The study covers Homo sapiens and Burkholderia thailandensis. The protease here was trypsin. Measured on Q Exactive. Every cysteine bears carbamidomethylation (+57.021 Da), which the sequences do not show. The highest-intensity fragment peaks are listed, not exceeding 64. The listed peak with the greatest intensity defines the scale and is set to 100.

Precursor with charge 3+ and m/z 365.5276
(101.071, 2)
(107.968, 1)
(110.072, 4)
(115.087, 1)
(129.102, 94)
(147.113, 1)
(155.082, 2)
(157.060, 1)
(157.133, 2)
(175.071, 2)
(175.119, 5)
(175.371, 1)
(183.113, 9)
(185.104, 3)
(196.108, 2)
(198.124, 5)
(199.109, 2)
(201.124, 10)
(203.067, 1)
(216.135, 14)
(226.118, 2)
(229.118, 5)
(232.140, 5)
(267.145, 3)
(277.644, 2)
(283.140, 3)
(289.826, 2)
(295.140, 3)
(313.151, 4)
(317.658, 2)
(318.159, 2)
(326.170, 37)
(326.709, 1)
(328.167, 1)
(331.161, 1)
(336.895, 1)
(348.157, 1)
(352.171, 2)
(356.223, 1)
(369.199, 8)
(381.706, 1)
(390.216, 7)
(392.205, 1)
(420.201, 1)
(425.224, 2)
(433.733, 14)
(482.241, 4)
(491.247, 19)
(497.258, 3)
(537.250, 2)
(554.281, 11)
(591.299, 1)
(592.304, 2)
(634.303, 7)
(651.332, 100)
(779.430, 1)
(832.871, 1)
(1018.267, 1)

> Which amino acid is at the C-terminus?
Arginine (R).

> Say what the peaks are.
immonium Q 101.071; immonium H 110.072; int PG 155.082; int DS-28 175.071; y1 175.119; y3^2+ 185.104; int SK-18 198.124; a2 201.124; int DS 203.067; int SK 216.135; b2 229.118; y2 232.140; y5^2+ 277.644; int PGQ 283.140; int DSK-18 313.151; y6-17^2+ 317.658; y6^2+ 326.170; int DSK 331.161; y3-17 352.171; y3 369.199; y7-17^2+ 381.706; y7^2+ 390.216; int PGQH 420.201; y8-17^2+ 425.224; y8^2+ 433.733; y9-18^2+ 482.241; y9^2+ 491.247; y4 497.258; y5-17 537.250; y5 554.281; y6-17 634.303; y6 651.332; y7 779.430

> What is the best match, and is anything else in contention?
LDSKPGQHGR
How sure: 99%
Not ruled out: none in contention

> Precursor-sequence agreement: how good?
Compared with the calculated m/z (365.5282), the error amounts to -1.7 ppm.

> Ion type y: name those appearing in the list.
y1, y2, y3, y4, y5, y6, y7, y8 and y9.

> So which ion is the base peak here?
The ion y6 accounts for m/z 651.332: the last 6 residues (PGQHGR), charge 1+.

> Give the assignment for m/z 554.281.
You are looking at y5 at m/z 554.281, which corresponds to the last 5 residues (GQHGR), charge 1+.